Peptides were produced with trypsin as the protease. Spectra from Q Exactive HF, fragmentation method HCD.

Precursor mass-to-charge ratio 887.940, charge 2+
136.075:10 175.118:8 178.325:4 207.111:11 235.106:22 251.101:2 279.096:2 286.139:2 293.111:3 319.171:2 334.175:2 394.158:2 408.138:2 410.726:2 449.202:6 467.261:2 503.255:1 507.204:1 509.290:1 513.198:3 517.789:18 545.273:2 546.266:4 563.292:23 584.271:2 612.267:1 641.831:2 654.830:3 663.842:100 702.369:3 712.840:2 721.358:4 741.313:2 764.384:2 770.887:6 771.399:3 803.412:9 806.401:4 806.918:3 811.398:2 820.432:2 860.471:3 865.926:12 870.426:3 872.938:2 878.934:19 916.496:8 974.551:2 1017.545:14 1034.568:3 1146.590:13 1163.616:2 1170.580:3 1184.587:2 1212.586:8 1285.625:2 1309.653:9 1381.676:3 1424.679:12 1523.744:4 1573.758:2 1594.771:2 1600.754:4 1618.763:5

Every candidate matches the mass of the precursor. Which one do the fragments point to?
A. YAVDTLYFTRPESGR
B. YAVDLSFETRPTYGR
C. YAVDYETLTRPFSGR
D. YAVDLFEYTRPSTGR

YAVDYETLTRPFSGR, option C. The number of matched b and y ions is 11 for A, 9 for B, 21 for C and 9 for D.

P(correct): 99%
Identified fragments:
m/z 175.118: y1
m/z 319.171: y3
m/z 563.292: y5
m/z 820.432: y7
m/z 410.726: y7^2
m/z 467.261: y8^2
m/z 1034.568: y9
m/z 517.789: y9^2
m/z 1163.616: y10
m/z 663.842: y11^2
m/z 721.358: y12^2
m/z 770.887: y13^2
m/z 806.401: y14^2
m/z 235.106: b2
m/z 334.175: b3
m/z 449.202: b4
m/z 612.267: b5
m/z 741.313: b6
m/z 1212.586: b10
m/z 1309.653: b11
m/z 1600.754: b14
m/z 545.273: y5-H2O
m/z 546.266: y5-NH3
m/z 702.369: y6-NH3
m/z 803.412: y7-NH3
m/z 916.496: y8-NH3
m/z 1017.545: y9-NH3
m/z 1146.590: y10-NH3
m/z 654.830: y11-H2O^2
m/z 1424.679: y12-NH3
m/z 712.840: y12-NH3^2
m/z 1523.744: y13-NH3
m/z 1594.771: y14-NH3
m/z 207.111: a2
m/z 584.271: a5
m/z 1184.587: a10
m/z 878.934: p-H2O^2
m/z 251.101: internal-DY-CO
m/z 279.096: internal-DY
m/z 286.139: internal-AVD
m/z 293.111: internal-YE
m/z 394.158: internal-YET
m/z 408.138: internal-DYE
m/z 507.204: internal-VDYE
m/z 136.075: immonium Y